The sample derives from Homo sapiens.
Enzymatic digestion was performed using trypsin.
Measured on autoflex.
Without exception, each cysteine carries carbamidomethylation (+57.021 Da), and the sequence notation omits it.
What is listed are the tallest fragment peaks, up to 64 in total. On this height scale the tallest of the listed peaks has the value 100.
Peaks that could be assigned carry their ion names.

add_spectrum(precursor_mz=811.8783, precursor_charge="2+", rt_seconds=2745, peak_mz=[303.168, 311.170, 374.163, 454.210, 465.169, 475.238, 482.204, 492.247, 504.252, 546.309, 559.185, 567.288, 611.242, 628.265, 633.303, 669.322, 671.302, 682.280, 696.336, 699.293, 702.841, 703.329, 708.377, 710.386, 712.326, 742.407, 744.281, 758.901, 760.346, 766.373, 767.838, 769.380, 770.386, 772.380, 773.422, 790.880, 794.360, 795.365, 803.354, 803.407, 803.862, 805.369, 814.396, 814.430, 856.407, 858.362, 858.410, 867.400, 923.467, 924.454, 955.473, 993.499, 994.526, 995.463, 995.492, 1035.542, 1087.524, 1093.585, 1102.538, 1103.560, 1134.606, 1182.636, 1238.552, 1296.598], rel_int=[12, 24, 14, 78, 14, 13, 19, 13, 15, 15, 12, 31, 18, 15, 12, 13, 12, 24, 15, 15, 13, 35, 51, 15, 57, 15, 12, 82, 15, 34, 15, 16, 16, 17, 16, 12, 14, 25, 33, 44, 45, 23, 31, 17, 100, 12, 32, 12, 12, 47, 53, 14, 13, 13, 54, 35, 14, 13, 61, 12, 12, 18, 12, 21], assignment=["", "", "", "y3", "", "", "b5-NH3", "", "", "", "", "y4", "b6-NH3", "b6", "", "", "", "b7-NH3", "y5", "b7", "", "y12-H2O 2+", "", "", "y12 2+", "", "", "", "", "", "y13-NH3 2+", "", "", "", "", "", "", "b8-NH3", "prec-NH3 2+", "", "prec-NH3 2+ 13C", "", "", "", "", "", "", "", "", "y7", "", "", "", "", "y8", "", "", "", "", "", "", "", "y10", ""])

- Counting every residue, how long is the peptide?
  Residues: 14.

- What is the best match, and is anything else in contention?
  AQQGNEALDEICFK
How sure: confident, 99%
Probable second peptide in the scan: AISSYFVSTM(+15.99)SSSIK [z=2] - 669.322 b6, 856.407 y8, 955.473 y9, 1102.538 y10